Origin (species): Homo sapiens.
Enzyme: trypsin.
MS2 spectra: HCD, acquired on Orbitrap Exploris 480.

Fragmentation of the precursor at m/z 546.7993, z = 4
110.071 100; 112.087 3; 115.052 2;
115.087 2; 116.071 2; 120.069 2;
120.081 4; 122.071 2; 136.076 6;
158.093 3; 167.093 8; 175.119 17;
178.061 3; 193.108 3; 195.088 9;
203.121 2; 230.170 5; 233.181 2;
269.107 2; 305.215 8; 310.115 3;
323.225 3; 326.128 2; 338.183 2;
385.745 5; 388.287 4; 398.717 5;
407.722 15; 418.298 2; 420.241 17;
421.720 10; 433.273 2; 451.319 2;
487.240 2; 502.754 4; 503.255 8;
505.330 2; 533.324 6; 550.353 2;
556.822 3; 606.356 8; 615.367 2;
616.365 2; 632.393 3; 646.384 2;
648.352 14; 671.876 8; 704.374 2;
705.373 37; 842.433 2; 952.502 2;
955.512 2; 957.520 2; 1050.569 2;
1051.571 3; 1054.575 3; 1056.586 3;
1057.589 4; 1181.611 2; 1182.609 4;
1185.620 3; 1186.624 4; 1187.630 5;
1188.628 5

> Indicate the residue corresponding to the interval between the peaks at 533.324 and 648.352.
The gap amounts to 115.028; the matching residue is aspartate (D) at residue mass 115.027.

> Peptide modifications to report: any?
Yep: a TMTpro tag on the N-terminus and a TMTpro tag on K11.

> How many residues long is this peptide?
Residues: 13.

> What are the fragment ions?
110.071 (immonium H) | 112.087 (immonium R-NH3) | 136.076 (immonium Y) | 158.093 (y1-NH3) | 167.093 (int GH-CO) | 175.119 (y1) | 195.088 (int GH) | 269.107 (int HM) | 305.215 (whole tag) | 310.115 (int DGH) | 326.128 (int GHM) | 338.183 (y2) | 385.745 (y3²⁺) | 420.241 (b1) | 421.720 (b5²⁺) | 487.240 (b6²⁺) | 505.330 (a2) | 533.324 (b2) | 556.822 (y6²⁺) | 606.356 (y7²⁺) | 648.352 (b3) | 671.876 (y8²⁺) | 705.373 (b4) | 842.433 (b5)

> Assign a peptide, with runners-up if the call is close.
[+304.2071]-DIDGHMVNLDK[+304.2071]YR
ID confidence: secure
Alternative assignments: nothing close

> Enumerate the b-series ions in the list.
b1, b2, b3, b4, b5 and b6.

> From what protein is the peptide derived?
Phospholipid hydroperoxide glutathione peroxidase GPX4 (GPX4, P36969), residues 48 to 60.

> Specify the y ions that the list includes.
y1, y2, y3, y6, y7 and y8.